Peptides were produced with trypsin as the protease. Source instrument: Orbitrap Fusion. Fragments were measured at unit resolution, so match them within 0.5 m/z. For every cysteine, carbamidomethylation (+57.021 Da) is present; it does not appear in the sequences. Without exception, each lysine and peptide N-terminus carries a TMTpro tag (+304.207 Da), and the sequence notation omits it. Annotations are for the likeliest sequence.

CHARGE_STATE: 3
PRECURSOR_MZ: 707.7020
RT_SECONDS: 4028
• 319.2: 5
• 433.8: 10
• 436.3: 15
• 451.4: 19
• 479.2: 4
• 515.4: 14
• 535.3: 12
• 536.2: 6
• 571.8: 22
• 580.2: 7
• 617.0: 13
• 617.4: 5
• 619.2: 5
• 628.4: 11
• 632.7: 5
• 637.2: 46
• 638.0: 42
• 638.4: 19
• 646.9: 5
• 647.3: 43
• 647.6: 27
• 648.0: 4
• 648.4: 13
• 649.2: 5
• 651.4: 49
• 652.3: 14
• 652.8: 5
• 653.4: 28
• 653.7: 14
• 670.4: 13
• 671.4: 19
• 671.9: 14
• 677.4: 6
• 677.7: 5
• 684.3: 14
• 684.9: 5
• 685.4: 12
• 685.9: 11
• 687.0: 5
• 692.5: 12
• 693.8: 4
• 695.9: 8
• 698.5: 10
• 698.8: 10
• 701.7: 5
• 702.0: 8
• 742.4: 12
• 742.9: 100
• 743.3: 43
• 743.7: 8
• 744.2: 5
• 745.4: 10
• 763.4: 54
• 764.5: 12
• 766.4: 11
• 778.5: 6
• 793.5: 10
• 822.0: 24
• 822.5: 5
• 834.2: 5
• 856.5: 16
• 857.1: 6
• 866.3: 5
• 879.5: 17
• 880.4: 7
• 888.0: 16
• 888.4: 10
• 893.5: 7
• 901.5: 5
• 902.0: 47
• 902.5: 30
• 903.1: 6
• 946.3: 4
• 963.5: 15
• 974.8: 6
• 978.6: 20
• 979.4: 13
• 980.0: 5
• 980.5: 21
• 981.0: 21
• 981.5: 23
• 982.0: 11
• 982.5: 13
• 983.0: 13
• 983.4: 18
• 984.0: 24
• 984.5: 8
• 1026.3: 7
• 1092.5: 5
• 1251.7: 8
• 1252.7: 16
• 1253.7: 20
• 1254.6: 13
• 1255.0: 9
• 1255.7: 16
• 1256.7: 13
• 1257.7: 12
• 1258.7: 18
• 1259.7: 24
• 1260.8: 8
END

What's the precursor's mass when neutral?
It comes to 2120.084 Da, via (m/z − 1.00728) × 3.

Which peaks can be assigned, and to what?
319.2 is y2+, 479.2 is y3+, 637.2 is y5+, 866.3 is y7+, 1092.5 is y9+, 515.4 is b3++, 742.9 is b7++, 793.5 is b8++, 822.0 is b9++, 902.0 is b10++, 647.3 is b11+++, 433.8 is y7++ or b2++, 628.4 is y10++ or b5++, 1255.7 is y10+ or b5+

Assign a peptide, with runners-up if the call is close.
KEYILNDTGCHY 99%

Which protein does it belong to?
Protein-glutamine gamma-glutamyltransferase 4 (TGM4, A0A5F8AHV0), residues 156 to 167 (other genes whose proteins hold it: 1).

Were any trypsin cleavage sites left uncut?
Total missed: 1 (after K1).